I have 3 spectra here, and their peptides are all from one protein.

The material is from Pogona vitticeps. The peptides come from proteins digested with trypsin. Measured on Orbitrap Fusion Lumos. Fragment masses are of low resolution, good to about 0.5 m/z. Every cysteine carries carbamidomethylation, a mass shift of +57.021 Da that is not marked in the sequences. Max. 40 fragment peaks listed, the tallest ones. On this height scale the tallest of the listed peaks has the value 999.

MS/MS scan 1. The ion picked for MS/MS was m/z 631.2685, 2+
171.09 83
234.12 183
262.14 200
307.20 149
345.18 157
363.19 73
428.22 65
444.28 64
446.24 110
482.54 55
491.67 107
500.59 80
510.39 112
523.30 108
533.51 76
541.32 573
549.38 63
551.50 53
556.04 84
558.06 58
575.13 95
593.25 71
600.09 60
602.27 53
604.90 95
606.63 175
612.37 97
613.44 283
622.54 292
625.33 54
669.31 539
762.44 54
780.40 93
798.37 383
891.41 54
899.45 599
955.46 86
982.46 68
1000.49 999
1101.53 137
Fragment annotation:
mz,ion
234.12,a2
262.14,b2
307.20,y2
345.18,b3-H2O
363.19,b3
444.28,y3
446.24,b4-H2O
523.30,y4-H2O
541.32,y4
551.50,y10(2+)
593.25,b5
612.37,y5
622.54,p-H2O(2+)
669.31,y6
780.40,y7-H2O
798.37,y7
899.45,y8
955.46,b9
982.46,y9-H2O
1000.49,y9
1101.53,y10
Assignment: CTTTEGAPHCK
Conf.: 0.99
Alternatives: none in contention

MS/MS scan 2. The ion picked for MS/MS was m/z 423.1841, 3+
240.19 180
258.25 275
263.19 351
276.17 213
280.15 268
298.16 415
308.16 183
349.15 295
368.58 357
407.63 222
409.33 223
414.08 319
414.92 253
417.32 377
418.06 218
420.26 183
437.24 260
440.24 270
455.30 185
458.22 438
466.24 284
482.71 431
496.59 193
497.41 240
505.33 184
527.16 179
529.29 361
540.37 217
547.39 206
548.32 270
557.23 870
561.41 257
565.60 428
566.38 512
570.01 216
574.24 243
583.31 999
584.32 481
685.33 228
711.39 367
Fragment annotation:
mz,ion
276.17,y2
280.15,b2-H2O
298.16,b2
417.32,p-H2O(3+)
458.22,b3
557.23,b4
561.41,b8(2+)
565.60,y8(2+)
583.31,y4
584.32,y4 iso1
685.33,b5
711.39,y5
Assignment: HCCVKCFEK
Conf.: 0.99
Alternatives: none in contention

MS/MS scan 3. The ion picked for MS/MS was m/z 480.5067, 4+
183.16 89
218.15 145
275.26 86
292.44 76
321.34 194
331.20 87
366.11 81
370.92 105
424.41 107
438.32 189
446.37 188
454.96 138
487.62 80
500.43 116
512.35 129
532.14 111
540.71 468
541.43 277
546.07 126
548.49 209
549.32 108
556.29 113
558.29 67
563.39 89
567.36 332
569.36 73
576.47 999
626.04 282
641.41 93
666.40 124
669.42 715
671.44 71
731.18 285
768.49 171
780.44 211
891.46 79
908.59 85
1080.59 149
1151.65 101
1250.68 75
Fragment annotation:
mz,ion
218.15,b2
275.26,y2
331.20,b3
438.32,y3
454.96,y7(2+)
487.62,y13(3+)
512.35,y8(2+)
540.71,y9(2+)
556.29,b5
567.36,y4
576.47,y10(2+)
626.04,y11(2+)
641.41,a6
666.40,y5
669.42,b6
731.18,y13(2+)
768.49,b7
780.44,y6
891.46,y7-NH3
908.59,y7
1080.59,y9
1151.65,y10
1250.68,y11
Assignment: GCLKPIVAGDQNVEYKK
Conf.: 0.99
Alternatives: none in contention

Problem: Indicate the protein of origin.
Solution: Four and a half LIM domains protein 1 (FHL1, A0A6J0V5X6).

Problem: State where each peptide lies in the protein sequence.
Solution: HCCVKCFEK (42-50), CTTTEGAPHCK (109-119), GCLKPIVAGDQNVEYKK (120-136).

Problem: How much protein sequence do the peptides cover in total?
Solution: 12% of the protein: 37 of 297 residues.